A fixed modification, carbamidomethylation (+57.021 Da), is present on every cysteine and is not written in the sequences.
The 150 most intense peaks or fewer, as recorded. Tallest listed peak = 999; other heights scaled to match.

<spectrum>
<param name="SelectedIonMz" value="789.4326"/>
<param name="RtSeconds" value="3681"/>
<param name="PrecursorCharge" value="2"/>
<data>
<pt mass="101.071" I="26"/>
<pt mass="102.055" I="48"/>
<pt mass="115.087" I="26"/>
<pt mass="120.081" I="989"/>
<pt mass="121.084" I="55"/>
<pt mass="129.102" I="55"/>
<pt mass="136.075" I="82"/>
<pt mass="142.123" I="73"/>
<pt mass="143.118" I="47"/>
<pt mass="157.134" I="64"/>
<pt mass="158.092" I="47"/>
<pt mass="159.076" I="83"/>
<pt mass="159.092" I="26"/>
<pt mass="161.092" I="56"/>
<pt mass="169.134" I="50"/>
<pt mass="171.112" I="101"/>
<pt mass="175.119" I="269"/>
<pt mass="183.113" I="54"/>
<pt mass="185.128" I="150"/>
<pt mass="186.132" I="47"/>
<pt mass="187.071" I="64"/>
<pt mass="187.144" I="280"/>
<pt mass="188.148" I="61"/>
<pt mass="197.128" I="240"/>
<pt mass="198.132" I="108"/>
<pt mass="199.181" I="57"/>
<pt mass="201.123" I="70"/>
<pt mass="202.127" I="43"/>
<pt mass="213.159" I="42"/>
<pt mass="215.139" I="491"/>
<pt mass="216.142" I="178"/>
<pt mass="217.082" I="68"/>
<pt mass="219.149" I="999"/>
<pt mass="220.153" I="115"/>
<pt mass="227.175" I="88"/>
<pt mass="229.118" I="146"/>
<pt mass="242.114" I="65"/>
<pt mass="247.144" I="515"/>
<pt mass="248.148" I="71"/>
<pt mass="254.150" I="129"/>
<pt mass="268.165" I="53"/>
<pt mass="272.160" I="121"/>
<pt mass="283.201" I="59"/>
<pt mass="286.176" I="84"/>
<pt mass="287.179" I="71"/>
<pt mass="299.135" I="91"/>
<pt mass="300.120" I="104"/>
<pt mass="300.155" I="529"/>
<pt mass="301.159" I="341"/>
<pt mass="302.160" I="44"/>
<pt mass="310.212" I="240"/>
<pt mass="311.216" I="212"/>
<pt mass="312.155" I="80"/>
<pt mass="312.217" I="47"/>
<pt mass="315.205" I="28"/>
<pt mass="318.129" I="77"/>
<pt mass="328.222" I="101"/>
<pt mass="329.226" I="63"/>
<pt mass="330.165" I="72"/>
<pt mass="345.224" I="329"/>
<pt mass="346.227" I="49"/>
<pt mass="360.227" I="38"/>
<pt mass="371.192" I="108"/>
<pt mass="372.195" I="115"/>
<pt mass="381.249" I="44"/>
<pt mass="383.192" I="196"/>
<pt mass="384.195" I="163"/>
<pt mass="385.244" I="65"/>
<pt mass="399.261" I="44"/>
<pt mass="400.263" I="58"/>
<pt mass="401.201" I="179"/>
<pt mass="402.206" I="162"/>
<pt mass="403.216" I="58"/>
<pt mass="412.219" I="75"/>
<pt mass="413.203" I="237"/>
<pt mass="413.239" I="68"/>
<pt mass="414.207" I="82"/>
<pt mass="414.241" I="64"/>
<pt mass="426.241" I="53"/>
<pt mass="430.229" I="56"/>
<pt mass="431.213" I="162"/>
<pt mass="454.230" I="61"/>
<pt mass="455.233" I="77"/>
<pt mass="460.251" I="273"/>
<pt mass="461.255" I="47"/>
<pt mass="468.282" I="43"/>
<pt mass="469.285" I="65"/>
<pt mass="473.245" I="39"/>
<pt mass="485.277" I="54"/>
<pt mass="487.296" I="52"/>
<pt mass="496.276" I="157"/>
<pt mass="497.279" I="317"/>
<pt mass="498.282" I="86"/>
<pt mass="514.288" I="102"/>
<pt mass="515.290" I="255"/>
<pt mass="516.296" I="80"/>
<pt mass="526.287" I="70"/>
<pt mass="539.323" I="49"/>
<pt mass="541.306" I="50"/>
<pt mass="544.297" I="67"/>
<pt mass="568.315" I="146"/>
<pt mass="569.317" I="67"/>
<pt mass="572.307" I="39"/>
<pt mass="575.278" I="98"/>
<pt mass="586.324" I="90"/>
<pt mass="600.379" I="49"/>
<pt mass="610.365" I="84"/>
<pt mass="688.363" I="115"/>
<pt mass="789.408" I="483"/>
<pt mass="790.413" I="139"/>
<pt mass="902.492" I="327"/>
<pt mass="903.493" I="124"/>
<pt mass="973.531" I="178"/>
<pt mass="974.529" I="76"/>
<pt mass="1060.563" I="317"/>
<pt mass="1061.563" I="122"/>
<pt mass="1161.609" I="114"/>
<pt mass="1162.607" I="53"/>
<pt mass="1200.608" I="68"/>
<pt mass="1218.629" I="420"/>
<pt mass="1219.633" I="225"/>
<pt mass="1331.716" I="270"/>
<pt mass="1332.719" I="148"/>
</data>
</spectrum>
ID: FVLGTSAITLDDAVR (0.99)
Error: +2.9 ppm | Cleavages seen: 11 of 14 | Species: Synechococcus elongatus | Residues the ladder does not order: F1-V2, I8-T9, A13-V14
What each peak is: 120.081 = Imm-F, 121.084 = Imm-F isotope, 143.118 = int LG-CO, 157.134 = int AI-CO, 158.092 = y1-NH3+, 159.076 = int GT, 171.112 = int LG, 175.119 = y1+, 185.128 = int AI, 186.132 = int AI isotope, 187.071 = int DA, 187.144 = int IT-CO, 188.148 = int IT-CO isotope, 197.128 = int IT-H2O, 201.123 = int LD-CO, 213.159 = int VL, 215.139 = int IT, 216.142 = int IT isotope, 219.149 = a2+, 220.153 = a2+ isotope, 229.118 = int LD, 247.144 = b2+, 248.148 = b2+ isotope, 254.150 = int LGT-H2O, 268.165 = int AIT-H2O, 272.160 = int LGT, 286.176 = int AIT, 310.212 = int ITL-H2O, 312.155 = int TLD-H2O, 328.222 = int ITL, 330.165 = int TLD, 345.224 = y3+, 346.227 = y3+ isotope, 360.227 = b3+, 399.261 = int AITL, 460.251 = y4+, 461.255 = y4+ isotope, 572.307 = y11-H2O++, 575.278 = y5+, 688.363 = y6+, 902.492 = y8+, 903.493 = y8+ isotope, 973.531 = y9+, 974.529 = y9+ isotope, 1060.563 = y10+, 1061.563 = y10+ isotope, 1161.609 = y11+, 1162.607 = y11+ isotope, 1218.629 = y12+, 1219.633 = y12+ isotope, 1331.716 = y13+, 1332.719 = y13+ isotope

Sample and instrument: The sample analysed here came from Synechococcus elongatus PCC 7942 = FACHB-805. The proteins underwent trypsin digestion. Acquired on Q Exactive.